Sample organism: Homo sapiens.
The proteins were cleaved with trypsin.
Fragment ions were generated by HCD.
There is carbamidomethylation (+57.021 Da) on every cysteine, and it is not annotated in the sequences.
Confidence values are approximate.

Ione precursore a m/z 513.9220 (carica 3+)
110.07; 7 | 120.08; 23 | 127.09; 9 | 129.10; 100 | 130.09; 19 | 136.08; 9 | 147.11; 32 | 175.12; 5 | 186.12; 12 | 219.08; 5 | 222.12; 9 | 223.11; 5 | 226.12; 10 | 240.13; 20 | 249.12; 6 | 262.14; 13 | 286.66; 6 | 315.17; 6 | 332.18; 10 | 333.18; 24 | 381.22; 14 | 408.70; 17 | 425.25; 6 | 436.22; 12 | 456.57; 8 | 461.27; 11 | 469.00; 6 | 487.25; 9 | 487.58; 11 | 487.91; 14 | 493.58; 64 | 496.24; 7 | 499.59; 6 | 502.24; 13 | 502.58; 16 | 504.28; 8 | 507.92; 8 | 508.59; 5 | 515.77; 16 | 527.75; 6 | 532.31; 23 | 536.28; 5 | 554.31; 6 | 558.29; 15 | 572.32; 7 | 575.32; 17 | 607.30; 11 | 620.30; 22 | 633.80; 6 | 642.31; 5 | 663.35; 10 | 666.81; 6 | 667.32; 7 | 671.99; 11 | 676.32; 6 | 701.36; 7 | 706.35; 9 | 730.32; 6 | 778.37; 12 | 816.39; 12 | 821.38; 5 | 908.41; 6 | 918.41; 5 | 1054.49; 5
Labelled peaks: y1 +K 147.11, y2 +D 262.14, y3 +A 333.18, y4 +K 461.27, y5 +A 532.31, y6 +M 663.35, y6++ 332.18, y7 +D 778.37, y9 +FE 1054.49, y9++ 527.75, y11++ +GK 620.30, y12+++ +K 456.57, y1-H2O 129.10, y1-NH3 130.09, y3-H2O 315.17, precursor-H2O+++ 507.92, F immonium 120.08
Putative peptide: [+43.0058]-EKGKFEDMAKADK (prob. 98%)
Modified residues: carbamylation on the N-terminus
Molecular formula: C65H106N18O23S
Monoisotopic mass: 1538.7399 Da
Bonds covered: 10 of 12
Measured neutral mass: 1538.744 Da